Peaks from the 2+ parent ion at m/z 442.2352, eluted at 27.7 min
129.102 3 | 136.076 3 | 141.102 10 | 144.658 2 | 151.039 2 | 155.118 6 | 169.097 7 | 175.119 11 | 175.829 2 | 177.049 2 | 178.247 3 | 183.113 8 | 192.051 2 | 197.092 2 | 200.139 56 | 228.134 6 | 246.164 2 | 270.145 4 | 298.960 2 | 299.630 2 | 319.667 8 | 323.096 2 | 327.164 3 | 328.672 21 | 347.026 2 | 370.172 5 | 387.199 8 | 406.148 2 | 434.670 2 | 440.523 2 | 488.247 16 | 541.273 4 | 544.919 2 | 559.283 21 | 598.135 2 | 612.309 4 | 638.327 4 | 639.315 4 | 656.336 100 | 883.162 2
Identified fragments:
175.119,y1
387.199,y3
488.247,y4
559.283,y5
656.336,y6
328.672,y6++
228.134,b2
370.172,y3-NH3
541.273,y5-H2O
638.327,y6-H2O
639.315,y6-NH3
319.667,y6-H2O++
200.139,a2
141.102,int PA-CO
169.097,int PA
270.145,int PAT
Peptide call: NIPATPDR 95%
Calculated monoisotopic mass: 882.4559 Da
Mass error: -0.1 ppm
Explained intensity: 81%
Backbone bonds with an ion: 5 of 7
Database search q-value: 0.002
Order taken from the database: N1-I2, P6-D7

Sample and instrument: The sample material stems from Streptococcus pneumoniae. Recorded for this sample: strain: CCUG 17113; material: intact cells (surface-shaved peptides); medium: Columbia agar with 5% horse blood; time: 18 h (stationary phase); extract: trypsin surface shaving; method: Orbitrap Fusion Lumos, DDA. Protease: trypsin.